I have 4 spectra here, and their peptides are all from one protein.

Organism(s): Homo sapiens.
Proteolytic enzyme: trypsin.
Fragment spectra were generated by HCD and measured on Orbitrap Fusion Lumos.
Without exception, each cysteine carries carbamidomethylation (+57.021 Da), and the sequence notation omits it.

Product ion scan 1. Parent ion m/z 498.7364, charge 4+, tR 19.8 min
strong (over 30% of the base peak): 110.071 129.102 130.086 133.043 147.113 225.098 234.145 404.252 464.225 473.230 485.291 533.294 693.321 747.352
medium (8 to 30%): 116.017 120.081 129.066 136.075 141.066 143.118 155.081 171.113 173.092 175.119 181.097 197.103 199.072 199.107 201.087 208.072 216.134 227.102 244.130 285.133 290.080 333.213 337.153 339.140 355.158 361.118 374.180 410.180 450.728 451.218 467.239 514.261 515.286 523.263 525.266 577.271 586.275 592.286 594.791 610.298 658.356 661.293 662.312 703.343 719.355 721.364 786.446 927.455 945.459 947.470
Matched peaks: 147.11 = y1 | 234.15 = y2 | 333.21 = y3 | 404.25 = y4 | 533.29 = y5 | 693.32 = y6 | 225.10 = b2 | 339.14 = b3 | 410.18 = b4 | 610.30 = b6 | 747.35 = b7 | 374.18 = b7²⁺ | 945.46 = b9 | 473.23 = b9²⁺ | 586.28 = b11²⁺ | 129.10 = y1-H2O | 130.09 = y1-NH3 | 216.13 = y2-H2O | 515.29 = y5-H2O | 592.29 = b6-H2O | 464.23 = b9-H2O²⁺ | 577.27 = b11-H2O²⁺ | 197.10 = a2 | 719.36 = a7 | 143.12 = internal AV-CO | 171.11 = internal AV | 173.09 = internal EA-CO | 181.10 = internal PT-H2O | 199.11 = internal PT | 201.09 = internal EA | 227.10 = internal PE | 290.08 = internal CE | 361.12 = internal CEA | 110.07 = immonium H | 133.04 = immonium C(cam)
Assignment: SHNASLHPTPEQCEAVSK
ID confidence: high
Alternatives: none found

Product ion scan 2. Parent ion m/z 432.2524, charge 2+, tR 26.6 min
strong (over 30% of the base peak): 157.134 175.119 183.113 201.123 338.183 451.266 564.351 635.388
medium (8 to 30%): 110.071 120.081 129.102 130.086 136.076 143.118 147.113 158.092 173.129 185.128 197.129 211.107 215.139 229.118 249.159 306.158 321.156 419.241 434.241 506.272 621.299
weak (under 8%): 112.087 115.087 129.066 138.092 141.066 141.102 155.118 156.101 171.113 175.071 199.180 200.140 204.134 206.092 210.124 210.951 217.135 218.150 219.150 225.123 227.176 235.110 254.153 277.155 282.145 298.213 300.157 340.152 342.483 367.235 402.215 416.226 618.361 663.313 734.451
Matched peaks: 175.12 = y1 | 338.18 = y2 | 451.27 = y3 | 564.35 = y4 | 635.39 = y5 | 734.45 = y6 | 229.12 = b2 | 300.16 = b3 | 158.09 = y1-NH3 | 321.16 = y2-NH3 | 434.24 = y3-NH3 | 618.36 = y5-NH3 | 211.11 = b2-H2O | 282.15 = b3-H2O | 201.12 = a2 | 143.12 = internal VA-CO | 157.13 = internal AI-CO | 171.11 = internal VA | 185.13 = internal AI | 199.18 = internal IL-CO | 227.18 = internal IL | 249.16 = internal LY-CO | 277.16 = internal LY | 298.21 = internal AIL | 112.09 = immonium R-NH3 | 136.08 = immonium Y
Assignment: EVAILYR
ID confidence: high
Alternatives: none found

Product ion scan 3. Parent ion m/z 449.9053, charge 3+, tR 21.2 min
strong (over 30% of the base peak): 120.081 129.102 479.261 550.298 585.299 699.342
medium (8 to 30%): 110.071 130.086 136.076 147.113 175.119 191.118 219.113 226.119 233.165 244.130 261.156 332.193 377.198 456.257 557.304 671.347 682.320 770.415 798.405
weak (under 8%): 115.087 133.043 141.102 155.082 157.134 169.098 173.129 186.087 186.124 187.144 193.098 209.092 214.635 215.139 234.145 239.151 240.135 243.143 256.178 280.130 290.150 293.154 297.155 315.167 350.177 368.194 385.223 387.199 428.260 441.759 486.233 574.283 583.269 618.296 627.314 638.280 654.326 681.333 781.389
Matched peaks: 147.11 = y1 | 261.16 = y2 | 332.19 = y3 | 479.26 = y4 | 240.14 = y4²⁺ | 550.30 = y5 | 256.18 = b2 | 385.22 = b3 | 456.26 = b4 | 585.30 = b5 | 293.15 = b5²⁺ | 699.34 = b6 | 350.18 = b6²⁺ | 798.41 = b7 | 129.10 = y1-H2O | 130.09 = y1-NH3 | 243.14 = y2-H2O | 244.13 = y2-NH3 | 315.17 = y3-NH3 | 239.15 = b2-NH3 | 120.08 = b2-NH3²⁺ | 368.19 = b3-NH3 | 681.33 = b6-H2O | 682.32 = b6-NH3 | 781.39 = b7-NH3 | 428.26 = a4 | 557.30 = a5 | 671.35 = a6 | 770.42 = a7 | 186.09 = internal AN | 191.12 = internal AF-CO | 219.11 = internal AF | 290.15 = internal AFA | 486.23 = internal REAE
Assignment: VREAENVAFANK
ID confidence: high
Alternatives: none found

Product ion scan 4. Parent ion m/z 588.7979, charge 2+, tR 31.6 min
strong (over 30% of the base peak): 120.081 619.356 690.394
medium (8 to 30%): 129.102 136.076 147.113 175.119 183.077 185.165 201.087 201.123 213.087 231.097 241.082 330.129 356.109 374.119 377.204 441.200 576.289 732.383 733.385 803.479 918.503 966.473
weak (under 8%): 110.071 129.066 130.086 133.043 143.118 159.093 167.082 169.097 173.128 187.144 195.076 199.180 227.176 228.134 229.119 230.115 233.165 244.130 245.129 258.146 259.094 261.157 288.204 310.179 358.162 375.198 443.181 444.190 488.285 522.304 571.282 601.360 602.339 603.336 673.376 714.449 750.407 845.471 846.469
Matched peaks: 175.12 = y1 | 288.20 = y2 | 522.30 = y4 | 619.36 = y5 | 310.18 = y5²⁺ | 690.39 = y6 | 803.48 = y7 | 918.50 = y8 | 259.09 = b2 | 374.12 = b3 | 673.38 = y6-NH3 | 241.08 = b2-H2O | 356.11 = b3-H2O | 231.10 = a2 | 169.10 = internal AP | 173.13 = internal SL-CO | 201.12 = internal SL | 229.12 = internal DL | 245.13 = internal PF | 358.16 = internal EDL | 120.08 = immonium F
Assignment: EEDLAPFSLR
ID confidence: high
Alternatives: none found

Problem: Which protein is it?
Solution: E3 ubiquitin-protein ligase RNF213 (RNF213, Q63HN8).